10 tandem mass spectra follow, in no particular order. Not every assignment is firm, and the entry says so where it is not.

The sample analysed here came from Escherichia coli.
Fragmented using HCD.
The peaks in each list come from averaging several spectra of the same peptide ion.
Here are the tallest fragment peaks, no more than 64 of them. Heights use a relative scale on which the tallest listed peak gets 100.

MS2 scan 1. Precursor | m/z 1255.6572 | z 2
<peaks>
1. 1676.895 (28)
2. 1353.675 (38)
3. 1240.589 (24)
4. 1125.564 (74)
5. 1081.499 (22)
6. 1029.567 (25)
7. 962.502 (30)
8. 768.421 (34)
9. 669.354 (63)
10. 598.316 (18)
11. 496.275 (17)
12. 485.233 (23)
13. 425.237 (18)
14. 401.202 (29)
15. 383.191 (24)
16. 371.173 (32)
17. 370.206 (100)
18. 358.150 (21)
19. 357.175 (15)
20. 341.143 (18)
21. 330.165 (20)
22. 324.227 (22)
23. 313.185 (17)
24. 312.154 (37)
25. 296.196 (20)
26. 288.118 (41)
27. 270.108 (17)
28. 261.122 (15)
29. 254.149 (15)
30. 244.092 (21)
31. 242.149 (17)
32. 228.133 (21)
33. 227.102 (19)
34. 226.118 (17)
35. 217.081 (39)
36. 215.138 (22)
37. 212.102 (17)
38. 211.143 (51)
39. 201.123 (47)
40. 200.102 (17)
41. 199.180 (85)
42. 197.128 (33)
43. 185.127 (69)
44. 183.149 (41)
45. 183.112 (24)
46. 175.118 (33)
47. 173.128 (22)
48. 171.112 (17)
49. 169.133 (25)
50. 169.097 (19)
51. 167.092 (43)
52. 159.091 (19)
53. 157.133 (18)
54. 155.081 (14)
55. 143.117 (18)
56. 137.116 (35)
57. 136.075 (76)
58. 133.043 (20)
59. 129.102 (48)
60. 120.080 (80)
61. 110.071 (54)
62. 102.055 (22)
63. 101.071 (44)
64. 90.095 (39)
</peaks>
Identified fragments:
b2	217.081
y1-H2O	129.102
a1	102.055
H immonium	110.071
Y immonium	136.075
Rank 1: ESKRLDNAALAAGISPNYINAHGK [toss-up, 60%] / GEGLGNQFLTNIRETEAIGHVVR [long shot, 15%]
More than one peptide fits the precursor and some of the fragments.

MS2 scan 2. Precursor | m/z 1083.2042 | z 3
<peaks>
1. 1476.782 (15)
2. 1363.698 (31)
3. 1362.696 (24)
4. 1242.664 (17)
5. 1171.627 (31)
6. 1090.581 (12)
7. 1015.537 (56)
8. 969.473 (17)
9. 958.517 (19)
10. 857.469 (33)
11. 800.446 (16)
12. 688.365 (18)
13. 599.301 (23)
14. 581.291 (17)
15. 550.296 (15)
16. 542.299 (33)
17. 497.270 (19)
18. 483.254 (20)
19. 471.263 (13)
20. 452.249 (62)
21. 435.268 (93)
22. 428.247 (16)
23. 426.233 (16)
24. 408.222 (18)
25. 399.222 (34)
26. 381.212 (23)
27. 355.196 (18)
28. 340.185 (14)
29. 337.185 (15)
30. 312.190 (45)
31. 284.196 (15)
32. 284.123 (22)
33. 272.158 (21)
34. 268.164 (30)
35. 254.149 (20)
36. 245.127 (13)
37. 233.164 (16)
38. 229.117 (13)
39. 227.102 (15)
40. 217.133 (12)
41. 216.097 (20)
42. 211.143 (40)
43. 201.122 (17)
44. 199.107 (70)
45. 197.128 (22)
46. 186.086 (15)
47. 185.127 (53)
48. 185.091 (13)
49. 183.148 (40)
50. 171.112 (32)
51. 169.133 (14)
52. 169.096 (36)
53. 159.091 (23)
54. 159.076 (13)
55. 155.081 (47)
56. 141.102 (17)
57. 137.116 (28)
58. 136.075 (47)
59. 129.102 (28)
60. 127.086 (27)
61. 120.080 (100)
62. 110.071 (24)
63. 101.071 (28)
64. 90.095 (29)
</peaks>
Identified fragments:
y9^2+	452.249
b2	229.117
b9	969.473
y1-H2O	129.102
y3-NH3	272.158
b11-H2O^2+	581.291
a2	201.122
H immonium	110.071
F immonium	120.080
Rank 1: LDGASLH(cam)FAPLE(cam)FPAVADFECTTALVEAAK [long shot, 15%] / LDGASLH(cam)FAPLEFPAVADFECTTALVE(cam)AAK [long shot, 10%] / LDGASLH(cam)FAPLEFPAVADFE(cam)CTTALVEAAK [long shot, 10%] / LDGASLH(cam)FAPLEFPAVAD(cam)FECTTALVEAAK [long shot, 10%]
These differ only in where the modification sits.

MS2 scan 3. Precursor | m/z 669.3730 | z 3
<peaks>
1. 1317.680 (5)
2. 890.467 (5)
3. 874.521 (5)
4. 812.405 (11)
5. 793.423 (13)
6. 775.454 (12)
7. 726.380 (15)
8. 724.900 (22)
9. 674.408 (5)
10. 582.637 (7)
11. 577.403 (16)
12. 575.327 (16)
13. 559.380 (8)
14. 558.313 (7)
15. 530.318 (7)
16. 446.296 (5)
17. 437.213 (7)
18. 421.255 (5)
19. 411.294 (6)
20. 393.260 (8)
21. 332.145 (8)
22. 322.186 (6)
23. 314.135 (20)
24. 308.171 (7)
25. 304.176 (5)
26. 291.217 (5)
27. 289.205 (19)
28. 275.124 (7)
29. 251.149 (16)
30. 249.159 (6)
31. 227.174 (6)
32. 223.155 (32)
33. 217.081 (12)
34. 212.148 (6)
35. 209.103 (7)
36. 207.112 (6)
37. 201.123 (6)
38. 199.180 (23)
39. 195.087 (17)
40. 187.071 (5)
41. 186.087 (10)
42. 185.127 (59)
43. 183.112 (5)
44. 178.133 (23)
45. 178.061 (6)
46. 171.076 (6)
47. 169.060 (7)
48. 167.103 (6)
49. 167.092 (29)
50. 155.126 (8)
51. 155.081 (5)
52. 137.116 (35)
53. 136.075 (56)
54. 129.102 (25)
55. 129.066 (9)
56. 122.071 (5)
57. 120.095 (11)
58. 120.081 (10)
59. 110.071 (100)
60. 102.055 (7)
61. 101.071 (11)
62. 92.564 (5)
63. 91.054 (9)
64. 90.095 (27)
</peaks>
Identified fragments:
y1	185.127
y4	577.403
y4^2+	289.205
y9^2+	575.327
y12^2+	724.900
y13^2+	793.423
y15^2+	890.467
b2	227.174
b4	421.255
b5	558.313
a2	199.180
a4	393.260
a5	530.318
IGH internal	308.171
HIA internal	322.186
GHH internal	332.145
HIAD internal	437.213
Q immonium	101.071
E immonium	102.055
H immonium	110.071
Rank 1: LIGHHIADEQVTDILR(+10)R(+10) [very likely, 90%]

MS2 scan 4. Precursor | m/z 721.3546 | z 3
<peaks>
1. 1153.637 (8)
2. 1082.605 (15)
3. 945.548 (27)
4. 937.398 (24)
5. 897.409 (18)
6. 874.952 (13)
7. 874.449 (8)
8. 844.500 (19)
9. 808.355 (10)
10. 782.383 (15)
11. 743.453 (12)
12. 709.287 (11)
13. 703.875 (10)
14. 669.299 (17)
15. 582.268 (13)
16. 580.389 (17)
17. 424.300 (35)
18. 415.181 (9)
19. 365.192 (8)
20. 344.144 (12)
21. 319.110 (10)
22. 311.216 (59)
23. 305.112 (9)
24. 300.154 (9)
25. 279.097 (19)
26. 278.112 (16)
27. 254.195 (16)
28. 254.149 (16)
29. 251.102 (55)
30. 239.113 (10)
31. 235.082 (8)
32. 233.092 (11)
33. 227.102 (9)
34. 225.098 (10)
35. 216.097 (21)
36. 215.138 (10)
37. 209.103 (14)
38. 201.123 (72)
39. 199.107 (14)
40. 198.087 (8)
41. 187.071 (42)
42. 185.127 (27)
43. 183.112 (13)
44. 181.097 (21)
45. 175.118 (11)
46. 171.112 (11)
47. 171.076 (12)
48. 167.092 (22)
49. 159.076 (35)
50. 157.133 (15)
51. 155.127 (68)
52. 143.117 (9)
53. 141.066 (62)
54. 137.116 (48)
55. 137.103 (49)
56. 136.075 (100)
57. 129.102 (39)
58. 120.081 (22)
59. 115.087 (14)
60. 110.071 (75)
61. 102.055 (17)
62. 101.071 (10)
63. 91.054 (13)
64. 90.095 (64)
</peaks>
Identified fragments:
y1	155.127
y2	254.195
y3	311.216
y4	424.300
y6	580.389
y7	743.453
y8	844.500
y9	945.548
y10	1082.605
y11	1153.637
b2	187.071
b3	300.154
b4	415.181
y1-H2O	137.116
a2	159.076
DID internal	344.144
E immonium	102.055
H immonium	110.071
Y immonium	136.075
Rank 1: ADIDYNTSEAHTTYGVIGVK(+8) [near certain, 99%]

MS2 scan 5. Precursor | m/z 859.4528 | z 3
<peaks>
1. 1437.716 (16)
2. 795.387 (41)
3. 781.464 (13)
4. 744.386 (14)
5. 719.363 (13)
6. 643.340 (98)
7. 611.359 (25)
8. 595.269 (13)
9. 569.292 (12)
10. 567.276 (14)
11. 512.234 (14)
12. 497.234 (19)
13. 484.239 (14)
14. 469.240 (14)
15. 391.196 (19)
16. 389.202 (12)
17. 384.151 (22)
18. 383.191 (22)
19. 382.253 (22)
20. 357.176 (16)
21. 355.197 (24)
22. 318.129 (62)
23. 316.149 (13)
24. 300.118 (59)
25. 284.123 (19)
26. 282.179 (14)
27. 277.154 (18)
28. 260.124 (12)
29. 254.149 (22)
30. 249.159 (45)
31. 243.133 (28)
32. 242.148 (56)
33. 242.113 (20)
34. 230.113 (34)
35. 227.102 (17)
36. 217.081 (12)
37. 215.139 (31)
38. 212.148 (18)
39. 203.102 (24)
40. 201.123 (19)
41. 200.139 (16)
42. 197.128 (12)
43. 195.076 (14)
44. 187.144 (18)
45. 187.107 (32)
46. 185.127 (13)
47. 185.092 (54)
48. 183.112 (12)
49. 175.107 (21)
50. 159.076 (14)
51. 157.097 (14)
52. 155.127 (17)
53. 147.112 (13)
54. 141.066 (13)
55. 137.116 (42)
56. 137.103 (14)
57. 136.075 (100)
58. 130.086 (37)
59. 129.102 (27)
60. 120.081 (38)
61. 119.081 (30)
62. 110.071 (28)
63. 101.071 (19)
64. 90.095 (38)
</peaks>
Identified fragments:
y1	155.127
y2	212.148
y4	382.253
y6	611.359
y8	781.464
b2	277.154
b3	391.196
y1-H2O	137.116
a2	249.159
EQV internal	357.176
K(+8)DH internal	389.202
Q immonium	101.071
H immonium	110.071
F immonium	120.081
Y immonium	136.075
Rank 1: LYNLK(+8)DHNEQVSFAQAVTQGLGK(+8) [very likely, 90%]

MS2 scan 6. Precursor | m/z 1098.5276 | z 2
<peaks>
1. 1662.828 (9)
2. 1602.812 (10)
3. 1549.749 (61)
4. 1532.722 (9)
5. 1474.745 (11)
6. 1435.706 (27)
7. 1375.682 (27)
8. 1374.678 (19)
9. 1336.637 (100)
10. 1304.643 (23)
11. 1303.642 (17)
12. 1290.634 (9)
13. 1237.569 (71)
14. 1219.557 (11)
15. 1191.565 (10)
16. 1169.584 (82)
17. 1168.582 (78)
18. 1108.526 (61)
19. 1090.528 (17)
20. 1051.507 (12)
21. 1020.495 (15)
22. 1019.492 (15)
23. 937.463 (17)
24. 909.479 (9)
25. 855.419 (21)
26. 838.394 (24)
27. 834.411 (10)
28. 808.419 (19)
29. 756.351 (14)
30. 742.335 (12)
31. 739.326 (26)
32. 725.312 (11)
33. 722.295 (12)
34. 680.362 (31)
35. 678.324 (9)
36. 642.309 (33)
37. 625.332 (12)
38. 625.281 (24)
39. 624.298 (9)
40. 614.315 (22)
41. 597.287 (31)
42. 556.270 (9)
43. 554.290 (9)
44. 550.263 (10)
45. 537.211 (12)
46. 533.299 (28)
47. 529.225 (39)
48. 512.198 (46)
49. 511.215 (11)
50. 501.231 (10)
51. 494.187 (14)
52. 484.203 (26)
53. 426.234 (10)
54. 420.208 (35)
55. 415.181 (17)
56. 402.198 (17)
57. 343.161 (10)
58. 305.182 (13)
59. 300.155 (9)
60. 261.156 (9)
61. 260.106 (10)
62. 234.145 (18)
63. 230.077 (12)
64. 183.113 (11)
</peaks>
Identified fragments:
y2	261.156
y5	550.263
y6	678.324
y8	834.411
y10	1019.492
y11	1090.528
y14	1303.642
y15	1374.678
b2-H3PO4	183.113
b5-H3PO4	426.234
b7-H3PO4	554.290
b8-H3PO4	625.332
b12-H3PO4	909.479
y10 M+1	1020.495
y14 M+1	1304.643
y15 M+1	1375.682
Rank 1: S(ph)LATAAGAVAGGVAGQGVQSAMNK [very likely, 85%]

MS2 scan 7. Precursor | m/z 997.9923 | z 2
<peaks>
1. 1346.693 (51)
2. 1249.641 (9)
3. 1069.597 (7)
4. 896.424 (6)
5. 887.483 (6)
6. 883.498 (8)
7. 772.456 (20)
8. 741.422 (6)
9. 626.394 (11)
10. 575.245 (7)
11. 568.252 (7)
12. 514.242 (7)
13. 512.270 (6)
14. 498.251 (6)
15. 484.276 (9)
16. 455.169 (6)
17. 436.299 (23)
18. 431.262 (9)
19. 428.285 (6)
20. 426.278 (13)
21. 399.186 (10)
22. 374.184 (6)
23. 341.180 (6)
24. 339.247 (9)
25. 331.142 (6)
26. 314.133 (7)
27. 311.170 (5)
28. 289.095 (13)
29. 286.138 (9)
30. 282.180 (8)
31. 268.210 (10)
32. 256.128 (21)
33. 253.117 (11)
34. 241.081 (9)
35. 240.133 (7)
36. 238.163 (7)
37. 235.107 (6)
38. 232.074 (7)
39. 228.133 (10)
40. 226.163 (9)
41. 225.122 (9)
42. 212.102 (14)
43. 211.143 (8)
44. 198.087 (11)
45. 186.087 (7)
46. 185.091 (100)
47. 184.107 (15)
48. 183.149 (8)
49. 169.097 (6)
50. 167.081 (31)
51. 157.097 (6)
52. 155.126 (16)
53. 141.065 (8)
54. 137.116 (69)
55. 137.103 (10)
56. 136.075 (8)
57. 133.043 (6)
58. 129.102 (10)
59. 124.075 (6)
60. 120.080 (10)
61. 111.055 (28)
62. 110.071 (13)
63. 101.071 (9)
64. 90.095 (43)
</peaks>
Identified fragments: none made
Rank 1: TMAC(cm)GIAGLSVAADSLSAIK(cm) [toss-up, 60%]

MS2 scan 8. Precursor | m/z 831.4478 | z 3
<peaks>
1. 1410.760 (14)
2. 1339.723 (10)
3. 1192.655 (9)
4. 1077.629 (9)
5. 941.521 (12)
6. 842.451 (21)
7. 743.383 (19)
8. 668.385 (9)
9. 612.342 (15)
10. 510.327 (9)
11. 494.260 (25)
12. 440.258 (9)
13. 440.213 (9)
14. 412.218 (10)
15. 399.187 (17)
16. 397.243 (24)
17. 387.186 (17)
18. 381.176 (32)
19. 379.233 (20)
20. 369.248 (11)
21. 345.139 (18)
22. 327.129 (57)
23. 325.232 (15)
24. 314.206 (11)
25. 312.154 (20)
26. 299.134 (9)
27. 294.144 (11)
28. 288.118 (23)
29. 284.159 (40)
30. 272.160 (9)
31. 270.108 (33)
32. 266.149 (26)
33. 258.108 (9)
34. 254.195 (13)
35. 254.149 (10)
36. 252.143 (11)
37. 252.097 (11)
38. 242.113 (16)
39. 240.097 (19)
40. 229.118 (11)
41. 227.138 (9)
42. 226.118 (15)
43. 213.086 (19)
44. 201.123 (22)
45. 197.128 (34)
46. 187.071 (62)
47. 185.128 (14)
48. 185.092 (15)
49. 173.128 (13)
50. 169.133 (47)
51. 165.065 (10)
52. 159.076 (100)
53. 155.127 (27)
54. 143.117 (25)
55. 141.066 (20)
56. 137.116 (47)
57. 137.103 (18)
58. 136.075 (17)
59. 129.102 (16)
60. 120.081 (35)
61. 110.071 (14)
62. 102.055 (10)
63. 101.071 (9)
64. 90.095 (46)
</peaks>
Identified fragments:
y1	155.127
y2	254.195
y3	325.232
y4	440.258
y6	612.342
y7	743.383
y8	842.451
y9	941.521
y10	1077.629
y11	1192.655
y12	1339.723
y13	1410.760
b2	187.071
b3	288.118
b4	345.139
y1-H2O	137.116
b3-H2O	270.108
b4-H2O	327.129
b5-H2O	440.213
a2	159.076
PV-CO internal	169.133
SL-CO internal	173.128
DP-CO internal	185.092
IA internal	185.128
PV internal	197.128
SL internal	201.123
DP internal	213.086
ID internal	229.118
DK(+8) internal	252.143
TGI-H2O internal	254.149
ADA internal	258.108
PVS-H2O internal	266.149
TGI internal	272.160
PVS internal	284.159
DPV internal	312.154
SLI internal	314.206
TGID internal	387.186
PVSL internal	397.243
DPVS internal	399.187
PVSLI internal	510.327
F immonium	120.081
Rank 1: DATGIDPVSLIAFDK(+8)VVMTADAVK(+8) [near certain, 99%]

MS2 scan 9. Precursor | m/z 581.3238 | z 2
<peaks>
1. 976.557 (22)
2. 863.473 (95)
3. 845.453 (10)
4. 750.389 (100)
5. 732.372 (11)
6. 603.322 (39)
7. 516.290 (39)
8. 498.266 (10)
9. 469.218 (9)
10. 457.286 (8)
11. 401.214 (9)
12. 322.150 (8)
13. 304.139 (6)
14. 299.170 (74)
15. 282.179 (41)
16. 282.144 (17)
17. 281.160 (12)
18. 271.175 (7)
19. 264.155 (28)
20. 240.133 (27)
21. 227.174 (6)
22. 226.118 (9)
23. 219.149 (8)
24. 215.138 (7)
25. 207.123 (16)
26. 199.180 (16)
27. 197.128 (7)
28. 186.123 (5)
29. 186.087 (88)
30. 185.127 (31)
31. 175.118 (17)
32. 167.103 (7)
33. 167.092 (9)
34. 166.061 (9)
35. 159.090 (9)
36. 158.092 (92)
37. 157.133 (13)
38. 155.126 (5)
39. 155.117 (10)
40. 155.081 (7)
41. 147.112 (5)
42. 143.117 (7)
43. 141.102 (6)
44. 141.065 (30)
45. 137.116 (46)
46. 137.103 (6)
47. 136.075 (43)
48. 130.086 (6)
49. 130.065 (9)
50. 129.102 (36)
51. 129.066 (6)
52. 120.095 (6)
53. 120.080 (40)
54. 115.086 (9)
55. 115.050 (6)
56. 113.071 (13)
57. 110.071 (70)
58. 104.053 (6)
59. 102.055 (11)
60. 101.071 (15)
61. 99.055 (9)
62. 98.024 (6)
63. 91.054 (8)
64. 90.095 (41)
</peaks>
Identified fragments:
y1	185.127
y2	282.179
y4	516.290
y5	603.322
y6	750.389
y7	863.473
y8	976.557
b2	186.087
b3	299.170
y6-H2O	732.372
b3-H2O	281.160
b3-NH3	282.144
a2	158.092
a3	271.175
II-CO internal	199.180
II internal	227.174
SPH-H2O internal	304.139
SPH internal	322.150
FSPH internal	469.218
H immonium	110.071
F immonium	120.080
Rank 1: NAIIFSPHPR(+10) [near certain, 99%]

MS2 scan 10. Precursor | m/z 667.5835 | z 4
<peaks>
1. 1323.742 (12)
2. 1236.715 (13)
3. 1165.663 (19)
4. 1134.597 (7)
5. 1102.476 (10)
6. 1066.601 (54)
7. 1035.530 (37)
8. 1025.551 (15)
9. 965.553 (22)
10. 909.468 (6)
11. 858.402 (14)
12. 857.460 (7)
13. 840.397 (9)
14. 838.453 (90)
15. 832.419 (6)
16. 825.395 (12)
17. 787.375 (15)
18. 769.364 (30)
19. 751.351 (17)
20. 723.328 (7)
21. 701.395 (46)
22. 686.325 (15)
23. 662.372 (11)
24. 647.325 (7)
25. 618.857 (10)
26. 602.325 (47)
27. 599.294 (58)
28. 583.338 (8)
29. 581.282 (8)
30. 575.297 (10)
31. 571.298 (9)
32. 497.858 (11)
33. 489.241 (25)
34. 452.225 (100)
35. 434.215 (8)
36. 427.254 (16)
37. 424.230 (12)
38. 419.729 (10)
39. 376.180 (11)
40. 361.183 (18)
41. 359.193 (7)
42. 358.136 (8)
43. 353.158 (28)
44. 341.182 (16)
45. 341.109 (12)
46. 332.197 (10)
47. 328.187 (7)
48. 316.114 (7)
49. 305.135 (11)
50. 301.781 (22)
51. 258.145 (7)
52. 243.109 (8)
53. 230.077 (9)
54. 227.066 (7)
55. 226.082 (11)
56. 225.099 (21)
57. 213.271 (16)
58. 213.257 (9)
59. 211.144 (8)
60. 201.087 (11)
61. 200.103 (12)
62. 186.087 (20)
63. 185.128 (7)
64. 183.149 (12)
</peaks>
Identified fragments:
y3	361.183
y4	489.241
y5	602.325
y6	701.395
y7	838.453
y7^2+	419.729
y8	965.553
y9	1066.601
y10	1165.663
y10^2+	583.338
y11	1236.715
y11^2+	618.857
y12	1323.742
y12^2+	662.372
b2	225.099
b3	353.158
b4	452.225
b5	599.294
b6	686.325
b7	787.375
b10	1102.476
y15-NH3^2+	832.419
b4-H2O	434.215
b5-H2O	581.282
b7-H2O	769.364
b8-H2O	840.397
a4	424.230
a5	571.298
QG internal	186.087
AE internal	201.087
DN internal	230.077
NQ internal	243.109
SAV internal	258.145
AED internal	316.114
DNQ internal	358.136
SAVT internal	359.193
Rank 1: HSQVFSTAEDNQSAVTI(me)HVLQGER [near certain, 99%]